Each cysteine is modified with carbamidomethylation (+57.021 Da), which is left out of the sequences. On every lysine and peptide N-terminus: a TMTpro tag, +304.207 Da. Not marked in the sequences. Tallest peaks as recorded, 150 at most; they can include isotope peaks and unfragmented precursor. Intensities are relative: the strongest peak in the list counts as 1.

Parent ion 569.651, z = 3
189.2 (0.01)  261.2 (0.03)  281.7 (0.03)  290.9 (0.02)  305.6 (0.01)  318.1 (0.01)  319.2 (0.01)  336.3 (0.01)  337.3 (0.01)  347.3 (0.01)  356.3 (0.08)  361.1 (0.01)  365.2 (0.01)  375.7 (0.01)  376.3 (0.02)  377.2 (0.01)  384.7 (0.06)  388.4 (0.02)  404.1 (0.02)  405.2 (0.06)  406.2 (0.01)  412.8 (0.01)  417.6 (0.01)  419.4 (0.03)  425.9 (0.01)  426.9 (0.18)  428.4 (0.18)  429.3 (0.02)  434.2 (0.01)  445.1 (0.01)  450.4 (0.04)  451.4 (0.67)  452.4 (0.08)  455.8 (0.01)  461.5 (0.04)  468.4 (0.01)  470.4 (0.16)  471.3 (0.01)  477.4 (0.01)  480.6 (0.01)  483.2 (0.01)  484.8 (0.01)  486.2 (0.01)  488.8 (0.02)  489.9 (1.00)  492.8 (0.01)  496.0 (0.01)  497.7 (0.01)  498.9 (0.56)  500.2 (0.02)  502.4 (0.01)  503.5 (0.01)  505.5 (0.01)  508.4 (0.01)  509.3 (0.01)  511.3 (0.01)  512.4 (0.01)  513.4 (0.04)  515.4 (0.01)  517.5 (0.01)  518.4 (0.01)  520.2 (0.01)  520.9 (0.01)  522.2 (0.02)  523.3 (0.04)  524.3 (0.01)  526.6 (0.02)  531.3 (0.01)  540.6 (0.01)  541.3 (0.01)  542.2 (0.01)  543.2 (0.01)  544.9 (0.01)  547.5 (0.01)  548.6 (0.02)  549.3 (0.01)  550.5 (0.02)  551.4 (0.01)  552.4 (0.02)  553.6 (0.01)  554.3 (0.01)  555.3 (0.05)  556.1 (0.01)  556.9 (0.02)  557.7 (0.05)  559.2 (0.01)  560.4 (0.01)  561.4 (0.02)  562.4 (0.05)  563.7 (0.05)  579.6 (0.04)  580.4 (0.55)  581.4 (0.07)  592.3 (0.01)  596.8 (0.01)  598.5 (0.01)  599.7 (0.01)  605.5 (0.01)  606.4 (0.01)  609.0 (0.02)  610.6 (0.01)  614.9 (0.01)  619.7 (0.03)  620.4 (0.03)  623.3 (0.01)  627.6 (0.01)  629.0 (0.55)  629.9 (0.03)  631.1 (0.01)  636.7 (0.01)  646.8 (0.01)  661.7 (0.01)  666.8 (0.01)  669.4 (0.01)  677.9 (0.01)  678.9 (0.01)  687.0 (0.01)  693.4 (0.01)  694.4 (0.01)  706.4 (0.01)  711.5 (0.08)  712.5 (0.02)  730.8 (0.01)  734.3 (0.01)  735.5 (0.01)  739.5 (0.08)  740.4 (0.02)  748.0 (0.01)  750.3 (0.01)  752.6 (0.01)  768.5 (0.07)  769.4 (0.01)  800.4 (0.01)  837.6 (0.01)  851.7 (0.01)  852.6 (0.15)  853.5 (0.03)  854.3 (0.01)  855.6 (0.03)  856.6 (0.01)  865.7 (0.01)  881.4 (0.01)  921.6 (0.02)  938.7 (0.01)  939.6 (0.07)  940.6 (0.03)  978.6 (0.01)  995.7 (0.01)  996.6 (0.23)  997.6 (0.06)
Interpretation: AFSEISGMEK, probability 99%
PTMs: only the fixed ones | Bond coverage: 8 of 9 | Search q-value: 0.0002 | From protein: Kinesin-like protein KIF15 (KIF15, Q9NS87) | Protein positions: 550-559 | Species: Homo sapiens | Measured neutral mass: 1705.931 Da | Order not fixed by the main ion series: S3-E4
Peak labels: 356.3 y3^2+, 376.3 b1, 419.4 y5-18^2+, 426.9 b5^2+, 428.4 y5^2+, 451.4 y1, 452.4 y1 isotope, 461.5 b6-18^2+, 470.4 b6^2+, 489.9 b7-18^2+, 498.9 b7^2+, 523.3 b2, 524.3 b2 isotope, 562.4 y2-18, 580.4 y2, 581.4 y2 isotope, 629.0 b9^2+, 711.5 y3, 712.5 y3 isotope, 739.5 b4, 740.4 b4 isotope, 768.5 y4, 769.4 y4 isotope, 852.6 b5, 853.5 b5 isotope, 855.6 y5, 856.6 y5 isotope, 939.6 b6, 940.6 b6 isotope, 996.6 b7, 997.6 b7 isotope

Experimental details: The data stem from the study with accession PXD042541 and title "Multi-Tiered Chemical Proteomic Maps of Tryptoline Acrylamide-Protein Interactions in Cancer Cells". Species sampled: Homo sapiens. Sample details: strain: Ramos; material: cells. Digestion of the proteins employed trypsin. Peptides were fragmented with CID. Fragment m/z values are accurate only to about 0.5.